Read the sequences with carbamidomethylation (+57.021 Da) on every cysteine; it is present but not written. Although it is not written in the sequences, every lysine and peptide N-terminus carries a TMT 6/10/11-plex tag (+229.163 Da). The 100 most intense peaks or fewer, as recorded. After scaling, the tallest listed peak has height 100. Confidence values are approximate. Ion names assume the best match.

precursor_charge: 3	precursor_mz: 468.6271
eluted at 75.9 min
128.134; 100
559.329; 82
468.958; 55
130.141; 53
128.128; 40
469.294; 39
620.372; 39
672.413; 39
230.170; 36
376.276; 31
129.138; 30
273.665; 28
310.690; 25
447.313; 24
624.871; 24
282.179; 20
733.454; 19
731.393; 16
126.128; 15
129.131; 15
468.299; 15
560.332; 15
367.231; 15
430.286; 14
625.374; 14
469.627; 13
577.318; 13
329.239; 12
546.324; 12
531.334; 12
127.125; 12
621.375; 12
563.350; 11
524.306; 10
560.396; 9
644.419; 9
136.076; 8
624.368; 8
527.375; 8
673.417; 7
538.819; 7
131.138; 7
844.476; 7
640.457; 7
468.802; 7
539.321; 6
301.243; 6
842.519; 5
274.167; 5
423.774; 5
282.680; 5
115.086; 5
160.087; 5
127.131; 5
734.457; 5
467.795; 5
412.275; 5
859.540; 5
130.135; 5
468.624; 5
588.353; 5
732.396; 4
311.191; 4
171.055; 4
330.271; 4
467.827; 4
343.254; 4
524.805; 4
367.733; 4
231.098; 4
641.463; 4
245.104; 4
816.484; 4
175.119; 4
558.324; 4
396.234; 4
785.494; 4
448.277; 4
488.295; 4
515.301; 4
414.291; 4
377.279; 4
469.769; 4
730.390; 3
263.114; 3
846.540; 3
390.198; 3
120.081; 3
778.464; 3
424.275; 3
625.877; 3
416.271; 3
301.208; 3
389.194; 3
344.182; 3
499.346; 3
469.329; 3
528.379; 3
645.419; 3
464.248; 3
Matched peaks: 376.276 (y1+) | 329.239 (b1+) | 430.286 (b2+) | 559.329 (b3+) | 672.413 (b4+) | 785.494 (b5+) | 842.519 (b6+) | 412.275 (b2-H2O+) | 301.243 (a1+) | 531.334 (a3+) | 644.419 (a4+) | 468.624 (p+++) | 344.182 (internal TEI) | 230.170 (whole tag) | 126.128 (reporter ion) | 127.125 (reporter ion) | 127.131 (reporter ion) | 128.128 (reporter ion) | 128.134 (reporter ion) | 129.131 (reporter ion) | 129.138 (reporter ion) | 130.135 (reporter ion) | 130.141 (reporter ion) | 131.138 (reporter ion) | 377.279 (y1+ 13C) | 560.332 (b3+ 13C) | 645.419 (a4+ 13C) | 673.417 (b4+ 13C)
Best candidate: VTEILGWK
Est. probability: 0.99
Alternatives: nothing close
Modifications: only the fixed ones
Chemical formula: C61[13C]8H112N12[15N]2O16
Monoisotopic mass: 1402.8590 Da
Mass error: +0.3 ppm
Intensity explained: 47%
Bonds covered: 7 of 7
Source protein: Inorganic pyrophosphatase (ppa, Q31NF6)
Protein positions: 145-152
Protein's organism: Synechococcus elongatus
Order taken from the database: none

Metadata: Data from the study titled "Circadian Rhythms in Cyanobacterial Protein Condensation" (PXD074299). The sample material stems from Synechococcus elongatus PCC 7942 = FACHB-805. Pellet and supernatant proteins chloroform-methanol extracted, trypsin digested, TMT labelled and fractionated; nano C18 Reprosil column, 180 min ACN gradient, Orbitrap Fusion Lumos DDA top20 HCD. Sample details: strain: PCC 7942; time: dusk; extract: soluble supernatant fraction. The peptides result from digestion with trypsin. Peptides were fragmented with HCD and the spectra were recorded on Orbitrap Fusion Lumos.